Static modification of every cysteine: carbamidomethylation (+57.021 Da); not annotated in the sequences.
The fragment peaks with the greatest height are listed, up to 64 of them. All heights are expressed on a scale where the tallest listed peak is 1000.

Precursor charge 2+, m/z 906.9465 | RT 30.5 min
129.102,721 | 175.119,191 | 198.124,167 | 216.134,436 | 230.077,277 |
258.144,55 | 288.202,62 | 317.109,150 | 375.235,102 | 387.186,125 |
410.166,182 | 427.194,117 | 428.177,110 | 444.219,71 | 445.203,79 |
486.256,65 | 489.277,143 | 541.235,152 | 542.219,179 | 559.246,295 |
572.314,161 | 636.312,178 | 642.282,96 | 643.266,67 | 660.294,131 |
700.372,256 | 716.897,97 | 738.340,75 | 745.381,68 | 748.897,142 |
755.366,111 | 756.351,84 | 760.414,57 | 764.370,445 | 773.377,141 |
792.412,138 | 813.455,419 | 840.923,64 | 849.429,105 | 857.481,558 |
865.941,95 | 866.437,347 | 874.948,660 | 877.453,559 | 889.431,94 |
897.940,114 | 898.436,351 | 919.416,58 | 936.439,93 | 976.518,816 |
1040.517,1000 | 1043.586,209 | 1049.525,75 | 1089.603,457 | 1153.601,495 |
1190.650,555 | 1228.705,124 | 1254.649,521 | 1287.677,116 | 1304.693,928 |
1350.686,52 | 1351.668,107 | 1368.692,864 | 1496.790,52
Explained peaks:
175.119 → y1
198.124 → int. SK-H2O
216.134 → int. SK
230.077 → b2
288.202 → y2
317.109 → b3
375.235 → y3
427.194 → b4-H2O
428.177 → b4-NH3
444.219 → int. NSKN
445.203 → b4
489.277 → y4
541.235 → b5-H2O
542.219 → b5-NH3
559.246 → b5
572.314 → y5-CH4SO
636.312 → y5
642.282 → b6-H2O
643.266 → b6-NH3
660.294 → b6
700.372 → y6-CH4SO
716.897 → y12-CH4SO 2+
745.381 → a7
748.897 → y12 2+
755.366 → b7-H2O
756.351 → b7-NH3
760.414 → y13-CH4SO 2+
764.370 → y6
773.377 → b7
792.412 → y13 2+
813.455 → y7-CH4SO
840.923 → y14-NH3 2+
849.429 → y14 2+
874.948 → precursor-CH4SO 2+
877.453 → y7
897.940 → precursor-H2O 2+
898.436 → precursor-NH3 2+
919.416 → b8-NH3
936.439 → b8
976.518 → y8-CH4SO
1040.517 → y8
1049.525 → b9
1089.603 → y9-CH4SO
1153.601 → y9
1190.650 → y10-CH4SO
1254.649 → y10
1304.693 → y11-CH4SO
1350.686 → y11-H2O
1351.668 → y11-NH3
1368.692 → y11
1496.790 → y12
Candidates, best first:
1. DNSKNTLYLQM(+15.99)NSLR	99%
Modifications: oxidation on M11
Calculated mass: 1811.8836 Da
Mass error: -2.8 ppm
Intensity explained: 83%
Backbone bonds with an ion: 14 of 14
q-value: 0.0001
Observed mass: 1811.878 Da
Stretches of unproven order: none

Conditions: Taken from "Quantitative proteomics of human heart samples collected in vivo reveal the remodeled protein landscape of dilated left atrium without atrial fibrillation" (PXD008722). In terms of species, the sample is from Homo sapiens. The sample: material: right atrium biopsy; clinical group: mitral valve regurgitation; fraction: 12. The proteins underwent trypsin digestion. Recorded with HCD fragmentation (instrument: Q Exactive).